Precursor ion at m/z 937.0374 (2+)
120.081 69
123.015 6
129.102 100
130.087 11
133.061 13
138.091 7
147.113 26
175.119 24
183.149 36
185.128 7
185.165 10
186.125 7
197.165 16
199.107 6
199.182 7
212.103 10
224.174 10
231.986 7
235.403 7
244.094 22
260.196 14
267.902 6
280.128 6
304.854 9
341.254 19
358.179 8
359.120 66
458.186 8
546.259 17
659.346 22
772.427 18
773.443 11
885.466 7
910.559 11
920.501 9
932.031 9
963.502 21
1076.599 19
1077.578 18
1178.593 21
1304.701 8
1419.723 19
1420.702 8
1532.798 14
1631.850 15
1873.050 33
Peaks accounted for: 129.102 y1-H2O+, 120.081 imm(F), 147.113 y1+, 963.502 y9+, 1419.723 y13+, 341.254 b3+, 1076.599 y10+, 1532.798 y14+, 260.196 y2+, 910.559 b8+, 130.087 y1-NH3+, 224.174 b2-H2O+, 1304.701 y12+
ID: KIVLDDLIEEGFGALIK - 90%
Mods: none
Elemental formula: C87H145N19O26
Calculated monoisotopic mass: 1872.0608 Da
Bonds covered: 7 of 16
Protein: (R,R)-butanediol dehydrogenase (bdhA, O34788)
Neutral mass: 1872.060 Da

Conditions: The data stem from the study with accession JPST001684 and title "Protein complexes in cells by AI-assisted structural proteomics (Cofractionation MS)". Sample: Bacillus subtilis subsp. subtilis str. 168. Experimental condition: strain: 168. The sample was digested using trypsin. The instrument used was Q Exactive.